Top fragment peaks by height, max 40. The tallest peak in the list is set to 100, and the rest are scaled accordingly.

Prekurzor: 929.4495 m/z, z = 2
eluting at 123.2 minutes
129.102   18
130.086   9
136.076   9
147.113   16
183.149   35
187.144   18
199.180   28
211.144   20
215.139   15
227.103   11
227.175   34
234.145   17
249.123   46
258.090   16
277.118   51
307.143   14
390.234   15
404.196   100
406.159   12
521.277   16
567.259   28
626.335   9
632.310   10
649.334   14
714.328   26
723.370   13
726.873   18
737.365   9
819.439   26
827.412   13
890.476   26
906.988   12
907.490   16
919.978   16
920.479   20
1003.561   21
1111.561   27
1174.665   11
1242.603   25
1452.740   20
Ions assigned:
y1 +K 147.113
y2 +C[Carbamidomethyl] 307.143
y3 +P 404.196
y4 +Y 567.259
y5 +F 714.328
y6 +I 827.412
y9 +GNL 1111.561
y10 +M 1242.603
y12 +PI 1452.740
y12 2+ 726.873
b2 +FE 277.118
b3 +E 406.159
y1-H2O 129.102
y1-NH3 130.086
a2 249.123
internal PI-CO 183.149
internal LI-CO 199.180
internal PI 211.144
internal EP 227.103
internal LI 227.175
internal PC[Carbamidomethyl] 258.090
internal IFYP 521.277
internal PIMGNL 626.335
immonium Y 136.076
ID: FEEPIMGNLIFYPC[Carbamidomethyl]K, probability 99%
PTMs: carbamidomethylation on C14 | Formula: C87H128N18O23S2 | Precursor mass error: +0.2 ppm | Share of listed intensity explained: 70% | Bonds covered: 10 of 14 | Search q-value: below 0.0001 | From protein: HTH OST-type domain-containing protein (NEMVEDRAFT_v1g175950, A7T0C0) | Protein's organism: Nematostella vectensis

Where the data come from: Sample source (organism): Nematostella vectensis. The digest was prepared with trypsin. Data were collected with HCD fragmentation on Q Exactive.